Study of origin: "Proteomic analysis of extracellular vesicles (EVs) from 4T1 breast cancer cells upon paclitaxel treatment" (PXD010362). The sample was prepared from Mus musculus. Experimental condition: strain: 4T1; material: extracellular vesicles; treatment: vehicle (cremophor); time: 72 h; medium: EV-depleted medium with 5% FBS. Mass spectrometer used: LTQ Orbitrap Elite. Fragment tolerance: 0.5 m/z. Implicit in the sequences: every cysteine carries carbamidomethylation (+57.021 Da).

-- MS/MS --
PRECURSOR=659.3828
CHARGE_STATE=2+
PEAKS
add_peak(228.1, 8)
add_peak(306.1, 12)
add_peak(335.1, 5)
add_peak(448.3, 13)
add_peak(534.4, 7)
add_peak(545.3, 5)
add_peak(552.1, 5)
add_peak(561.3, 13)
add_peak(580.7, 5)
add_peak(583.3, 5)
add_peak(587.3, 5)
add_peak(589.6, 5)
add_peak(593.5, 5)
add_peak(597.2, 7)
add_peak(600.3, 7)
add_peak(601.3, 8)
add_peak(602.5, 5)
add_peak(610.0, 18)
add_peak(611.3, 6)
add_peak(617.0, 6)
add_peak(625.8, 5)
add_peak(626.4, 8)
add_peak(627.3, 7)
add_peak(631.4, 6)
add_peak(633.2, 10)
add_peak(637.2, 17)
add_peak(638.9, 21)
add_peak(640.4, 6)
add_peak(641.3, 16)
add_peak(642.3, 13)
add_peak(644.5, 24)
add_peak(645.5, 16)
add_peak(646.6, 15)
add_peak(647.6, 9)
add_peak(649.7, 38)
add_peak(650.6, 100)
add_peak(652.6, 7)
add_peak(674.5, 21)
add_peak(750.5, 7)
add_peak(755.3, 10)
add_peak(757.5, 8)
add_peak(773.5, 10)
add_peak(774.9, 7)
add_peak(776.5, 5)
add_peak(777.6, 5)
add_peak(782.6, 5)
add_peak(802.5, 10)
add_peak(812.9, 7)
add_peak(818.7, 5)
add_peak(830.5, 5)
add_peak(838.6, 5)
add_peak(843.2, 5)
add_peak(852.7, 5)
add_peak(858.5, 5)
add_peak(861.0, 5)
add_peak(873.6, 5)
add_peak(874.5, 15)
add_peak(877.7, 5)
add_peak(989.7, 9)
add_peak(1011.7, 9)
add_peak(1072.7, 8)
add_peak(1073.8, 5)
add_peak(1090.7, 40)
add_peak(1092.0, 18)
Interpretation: VKTDTVIILCR
Assignment confidence: 0.99
Molecular formula: C57H104N16O17S
Calculated monoisotopic mass: 1316.7486 Da
Precursor error: +1.9 ppm
Share of listed intensity explained: 43%
Cleavages seen: 9 of 10
Neutral mass: 1316.751 Da
Residues whose order the peaks leave open: C10-R11
Peak labels:
- y2, 335.1
- y3, 448.3
- b5, 545.3
- y4, 561.3
- y10²⁺, 610.0
- b6-H2O, 626.4
- b6, 644.5
- precursor-H2O²⁺, 650.6
- y5, 674.5
- b7, 757.5
- y6, 773.5
- b8-H2O, 852.7
- y7, 874.5
- y8, 989.7
- y9-H2O, 1072.7
- y9-H2O+i, 1073.8
- y9, 1090.7